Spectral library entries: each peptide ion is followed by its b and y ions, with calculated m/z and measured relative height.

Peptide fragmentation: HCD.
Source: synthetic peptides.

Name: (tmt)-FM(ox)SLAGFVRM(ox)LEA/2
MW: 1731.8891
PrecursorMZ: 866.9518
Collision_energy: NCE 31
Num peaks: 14
377.239 999 b1
524.274 400 b2
611.306 200 b3
627.847 799 b9++
724.390 400 b4
757.907 200 b11++
795.427 400 b5
822.428 999 b12++
852.449 400 b6
938.476 200 y8
999.517 400 b7
1009.514 200 y9
1098.586 400 b8
1514.806 200 b11

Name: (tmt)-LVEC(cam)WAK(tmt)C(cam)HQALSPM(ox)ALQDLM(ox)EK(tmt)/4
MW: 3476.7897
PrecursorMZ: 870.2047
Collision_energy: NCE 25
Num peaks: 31
326.681 200 y3++
376.276 461 y1
383.223 123 y4++
504.765 184 y6++
505.318 522 y2
561.307 123 y7++
590.978 154 b10+++
652.354 999 y3
681.362 261 b13+++
718.870 553 y10++
762.725 230 b15+++
765.438 369 y4
786.404 569 b16+++
824.099 830 b17+++
830.769 61 y17+++
854.447 599 y13++
880.465 845 y5
885.963 123 b10++
905.127 891 b19+++
921.481 184 b11++
942.822 522 b20+++
978.023 338 b12++
991.833 184 b21+++
1008.523 707 y6
1021.539 722 b13++
1034.848 123 b22+++
1121.607 92 y7
1143.583 123 b15++
1235.644 215 b17++
1299.673 92 b18++
1357.187 92 b19++

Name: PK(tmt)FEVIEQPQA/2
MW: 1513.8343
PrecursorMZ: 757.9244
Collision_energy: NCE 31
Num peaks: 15
218.114 90 y2
315.166 829 y3
415.752 190 b5++
455.318 70 b2
472.294 60 b6++
536.816 80 b7++
600.845 90 b8++
602.386 60 b3
649.371 30 b9++
713.401 50 b10++
731.429 260 b4
830.497 400 b5
943.581 290 b6
1072.624 450 b7
1200.683 999 b8

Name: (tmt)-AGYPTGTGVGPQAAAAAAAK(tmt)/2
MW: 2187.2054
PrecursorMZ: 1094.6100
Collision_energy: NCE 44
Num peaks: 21
301.207 470 b1
358.229 999 b2
376.276 470 y1
447.313 230 y2
518.350 230 y3
521.292 849 b3
589.387 230 y4
618.345 30 b4
660.424 150 y5
719.393 130 b5
731.461 130 y6
776.414 110 b6
802.498 100 y7
873.536 60 y8
877.462 110 b7
934.483 260 b8
1033.552 160 b9
1090.573 110 b10
1098.647 30 y10
1155.668 40 y11
1315.684 40 b12

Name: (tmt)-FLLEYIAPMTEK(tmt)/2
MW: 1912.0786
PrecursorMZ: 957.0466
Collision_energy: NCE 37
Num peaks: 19
376.276 360 y1
377.239 589 b1
490.323 579 b2
505.318 160 y2
603.407 450 b3
606.366 200 y3
732.449 839 b4
737.406 60 y4
834.459 999 y5
895.513 669 b5
905.496 529 y6
1008.597 350 b6
1018.580 170 y7
1079.634 330 b7
1181.644 170 y8
1310.686 120 y9
1423.770 60 y10
1536.854 40 y11
1537.817 40 b11